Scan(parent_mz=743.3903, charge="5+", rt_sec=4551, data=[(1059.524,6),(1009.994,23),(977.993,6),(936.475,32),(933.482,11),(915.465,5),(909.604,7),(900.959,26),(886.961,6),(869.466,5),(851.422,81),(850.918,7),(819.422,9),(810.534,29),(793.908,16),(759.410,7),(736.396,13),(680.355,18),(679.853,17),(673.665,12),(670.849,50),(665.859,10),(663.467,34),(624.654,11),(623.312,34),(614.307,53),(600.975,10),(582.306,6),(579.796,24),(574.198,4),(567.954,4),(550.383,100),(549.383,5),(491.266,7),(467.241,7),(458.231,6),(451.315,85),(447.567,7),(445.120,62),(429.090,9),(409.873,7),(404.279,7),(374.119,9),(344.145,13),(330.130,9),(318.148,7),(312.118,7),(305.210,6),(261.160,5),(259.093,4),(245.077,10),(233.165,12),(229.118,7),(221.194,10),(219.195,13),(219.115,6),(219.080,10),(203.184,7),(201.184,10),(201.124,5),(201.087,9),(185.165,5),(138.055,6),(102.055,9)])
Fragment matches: 550.383 y2; 451.315 y1; 851.422 b13++; 614.307 b9-H2O++; 670.849 b10-H2O++; 663.467 y3; 623.312 b9++; 936.475 b15++; 810.534 y4; 900.959 b14++; 579.796 b8++; 1009.994 b16++; 680.355 b10++ isotope; 679.853 b10++; 793.908 b12++; 344.145 internal LDD; 736.396 b11++; 233.165 internal FI-CO; 933.482 b6; 245.077 internal DE; 219.080 internal M(ox)A; 201.087 internal EA; 102.055 E immonium; 330.130 internal DDV; 374.119 internal DEE; 318.148 internal VAM(ox); 229.118 internal LD; 759.410 b4; 404.279 b1; 909.604 y5; 467.241 b6++; 1059.524 b17++; 458.231 b6-H2O++; 305.210 intact tag; 261.160 internal FI; 915.465 b6-H2O; 869.466 b6-CH4SO; 201.124 internal SI; 259.093 internal EE
Interpretation: (itraq8)-VM(ox)AHSSPQSILDDVAM(ox)VLDEEAEVFIVK(itraq8)
P(correct): 99%
Alternative assignments: none in contention
Mods: an iTRAQ 8-plex tag on the N-terminus, oxidation on M2, oxidation on M16 and an iTRAQ 8-plex tag on K28; Formula: C149[13C]14H266N38[15N]2O53S2; Monoisotopic mass: 3711.9201 Da; Precursor error: -1.3 ppm; Cleavages seen: 18 of 27; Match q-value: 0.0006; Residues whose order the peaks leave open: M2-H4, P7-Q8, L18-E23

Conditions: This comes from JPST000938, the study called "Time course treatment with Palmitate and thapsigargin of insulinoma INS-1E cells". organism=Rattus rattus. Sample conditions: material: INS-1E insulinoma cells; strain: INS-1E. Protein cleavage by trypsin. How were the spectra acquired? On LTQ Orbitrap Velos, using HCD.